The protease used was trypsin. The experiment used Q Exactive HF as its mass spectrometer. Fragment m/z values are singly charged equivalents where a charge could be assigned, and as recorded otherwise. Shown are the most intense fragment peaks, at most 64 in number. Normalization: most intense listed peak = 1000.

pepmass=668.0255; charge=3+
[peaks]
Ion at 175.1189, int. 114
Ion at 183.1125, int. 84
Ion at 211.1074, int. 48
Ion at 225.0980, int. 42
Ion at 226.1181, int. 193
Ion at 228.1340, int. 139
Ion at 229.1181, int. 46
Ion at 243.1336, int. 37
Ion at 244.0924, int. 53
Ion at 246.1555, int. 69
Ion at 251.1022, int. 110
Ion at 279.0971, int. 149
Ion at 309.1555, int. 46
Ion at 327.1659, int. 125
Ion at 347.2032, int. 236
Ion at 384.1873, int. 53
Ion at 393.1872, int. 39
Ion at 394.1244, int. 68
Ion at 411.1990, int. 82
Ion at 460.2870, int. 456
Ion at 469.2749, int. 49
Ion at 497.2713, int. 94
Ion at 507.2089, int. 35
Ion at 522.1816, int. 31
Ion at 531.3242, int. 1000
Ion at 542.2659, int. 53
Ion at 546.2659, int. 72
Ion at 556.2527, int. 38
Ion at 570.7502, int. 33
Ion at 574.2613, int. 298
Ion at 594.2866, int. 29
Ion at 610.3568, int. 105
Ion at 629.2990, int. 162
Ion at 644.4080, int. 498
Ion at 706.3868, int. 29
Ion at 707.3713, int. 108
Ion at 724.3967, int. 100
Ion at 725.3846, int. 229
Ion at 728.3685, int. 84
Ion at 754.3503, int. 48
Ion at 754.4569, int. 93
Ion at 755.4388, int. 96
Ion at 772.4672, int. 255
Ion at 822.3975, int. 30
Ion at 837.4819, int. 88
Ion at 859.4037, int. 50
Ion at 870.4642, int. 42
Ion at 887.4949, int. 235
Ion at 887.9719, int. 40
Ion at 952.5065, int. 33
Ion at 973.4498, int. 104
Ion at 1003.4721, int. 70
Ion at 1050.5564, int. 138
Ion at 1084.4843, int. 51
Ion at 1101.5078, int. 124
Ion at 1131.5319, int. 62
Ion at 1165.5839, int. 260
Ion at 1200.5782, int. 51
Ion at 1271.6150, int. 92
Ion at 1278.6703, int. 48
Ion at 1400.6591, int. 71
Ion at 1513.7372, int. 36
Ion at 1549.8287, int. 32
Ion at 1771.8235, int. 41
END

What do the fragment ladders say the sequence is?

Converting the precursor at m/z 668.0255 (3+) to neutral mass gives 2001.055 Da.

y ions: C-terminus first, starting mass water plus a proton (19.018):
y1 175.1189: +156.1011 = R
y2 246.1555: +71.0366 = A
y3 347.2032: +101.0477 = T
y4 460.2870: +113.0838 = L/I
y5 531.3242: +71.0372 = A
y6 644.4080: +113.0838 = L/I
y7 772.4672: +128.0592 = Q
y8 887.4949: +115.0277 = D
y9 1050.5564: +163.0615 = Y
y10 1165.5839: +115.0275 = D
y11 1278.6703: +113.0864 = L/I
y(n) 1549.8287: +271.1584 = a stretch that the mass alone does not identify
Gap between the last y ion and the whole peptide (MH+): 452.23 = a stretch that the mass alone does not identify

b series, reading in from the N-terminus, initial value a proton (1.007):
b2 228.1340: +227.1267 = possibly A + R, or L/I + N, or Q + V (order not shown)
b(n) 724.3967: +496.2627 = a stretch that the mass alone does not identify
b(n) 837.4819: +113.0852 = L/I
b(n) 952.5065: +115.0246 = D

The complement of y 1549.8287 lies 225.11 from b 228.1340: possibly P + Q (order not shown)

These singly charged ions give only part of the sequence: <gap 227.1267><gap 225.11><gap 271.1584>LDYDQLALTAR. L is written for L/I.

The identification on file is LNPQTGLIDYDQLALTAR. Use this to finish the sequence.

The gap of 227.1267 is LN, calculated 227.127.
The gap of 225.11 is PQ, calculated 225.111.
The gap of 271.1584 is TGL, calculated 271.153.
The peptide's calculated mass is 2001.053 Da.

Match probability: 99%
Fragment assignments:
175.12,y1
211.11,b2-17
226.12,PQ internal
228.13,b2
229.12,ID internal
244.09,DQ internal
246.16,y2
251.10,DY-28 internal
279.10,DY internal
309.16,PQT-18 internal
327.17,PQT internal
347.20,y3
384.19,PQTG internal
394.12,DYD internal
460.29,y4
497.27,PQTGL internal
507.21,IDYD internal
522.18,DYDQ internal
531.32,y5
594.29,b6-17
610.36,PQTGLI internal
644.41,y6
706.39,b7-18
707.37,b7-17
724.40,b7
754.46,y7-18
755.44,y7-17
772.47,y7
837.48,b8
870.46,y8-17
887.49,y8
887.97,y16^2
952.51,b9
1050.56,y9
1165.58,y10
1278.67,y11
1549.83,y14